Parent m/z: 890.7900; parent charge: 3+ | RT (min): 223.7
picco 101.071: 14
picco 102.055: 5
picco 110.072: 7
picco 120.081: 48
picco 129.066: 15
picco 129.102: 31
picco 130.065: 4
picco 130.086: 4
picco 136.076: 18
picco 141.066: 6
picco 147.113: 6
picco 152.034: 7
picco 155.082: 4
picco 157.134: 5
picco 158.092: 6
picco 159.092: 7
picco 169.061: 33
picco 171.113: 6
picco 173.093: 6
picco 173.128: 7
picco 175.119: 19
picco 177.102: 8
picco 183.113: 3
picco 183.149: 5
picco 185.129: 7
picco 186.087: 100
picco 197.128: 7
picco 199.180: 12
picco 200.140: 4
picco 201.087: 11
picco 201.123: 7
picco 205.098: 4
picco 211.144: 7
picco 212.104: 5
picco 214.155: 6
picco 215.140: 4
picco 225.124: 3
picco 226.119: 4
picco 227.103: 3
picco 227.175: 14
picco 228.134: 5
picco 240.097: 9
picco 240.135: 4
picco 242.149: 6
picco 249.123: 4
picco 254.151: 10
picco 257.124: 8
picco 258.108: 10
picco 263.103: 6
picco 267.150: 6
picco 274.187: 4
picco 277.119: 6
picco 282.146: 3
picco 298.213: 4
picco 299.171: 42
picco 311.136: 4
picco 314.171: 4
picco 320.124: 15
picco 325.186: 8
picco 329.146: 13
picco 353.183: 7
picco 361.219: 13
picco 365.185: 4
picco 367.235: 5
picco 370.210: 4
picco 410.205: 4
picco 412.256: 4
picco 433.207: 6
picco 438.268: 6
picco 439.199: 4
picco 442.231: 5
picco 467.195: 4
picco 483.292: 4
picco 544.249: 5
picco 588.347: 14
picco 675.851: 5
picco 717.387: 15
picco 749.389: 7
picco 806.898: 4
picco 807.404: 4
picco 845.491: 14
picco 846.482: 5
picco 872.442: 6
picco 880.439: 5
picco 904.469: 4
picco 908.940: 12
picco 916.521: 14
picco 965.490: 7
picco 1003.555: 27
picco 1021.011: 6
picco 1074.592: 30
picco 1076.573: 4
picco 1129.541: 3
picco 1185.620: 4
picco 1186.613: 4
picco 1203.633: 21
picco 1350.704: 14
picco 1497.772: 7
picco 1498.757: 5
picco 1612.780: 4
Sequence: GQLLAEQLGFDFFEASAKENISVR as its M+1 isotope (fairly confident, 90%)
Mods: none
Elemental formula: C120H185N31O38
Calculated mass: 2668.3497 Da
Intensity explained: 74%
Protein match: Ras-related protein Rab-3B (RAB3B, P20337)
Protein's organism: Homo sapiens
Residues the ladder does not order: G1-Q2, E6-Q7, N20-I21
Ions assigned: 186.087 b2 | 120.081 F immonium | 299.171 b3 | 169.061 b2-17 | 1074.592 y10 | 1003.555 y9 | 1203.633 y11 | 175.119 y1 | 320.124 GFD internal | 717.387 y6 | 101.071 Q immonium | 1350.704 y12 | 916.521 y8 | 845.491 y7 | 588.347 y5 | 227.175 LL internal | 329.146 AEQ internal | 361.219 y3 | 199.180 LL-28 internal | 908.940 y16^2+ | 201.087 AE internal | 258.108 EQ internal | 240.097 EQ-18 internal | 177.102 GF-28 internal | 749.389 y13^2+ | 185.129 LA internal | 1497.772 y13 | 173.128 IS-28 internal | 201.123 IS internal | 965.490 y17^2+ | 263.103 FD internal | 242.149 QL internal | 214.155 QL-28 internal | 171.113 LG internal | 433.207 LGFD internal | 277.119 FE internal | 1021.011 y18-17^2+ | 173.093 AE-28 internal | 158.092 a2 | 675.851 y12^2+ | 880.439 y15^2+ | 157.134 LA-28 internal | 442.231 LAEQ internal | 228.134 NI internal | 102.055 E immonium | 467.195 GFDF internal | 298.213 LLA internal | 274.187 y2 | 483.292 b5 | 412.256 b4 | 807.404 y14^2+ isotope | 1186.613 y11-17 | 205.098 GF internal | 314.171 LAE internal | 200.140 AK internal | 249.123 FE-28 internal | 806.898 y14^2+ | 311.136 AEQ-18 internal | 1185.620 y11-18 | 183.113 IS-18 internal | 282.146 b3-17

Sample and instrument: Organism: Homo sapiens. Sample conditions: material: primary fibroblasts; treatment: untreated control; extract: cytoplasmic fraction; method: LC-MS/MS data-dependent, Q Exactive, label-free. Protease: trypsin. The method of fragmentation was HCD.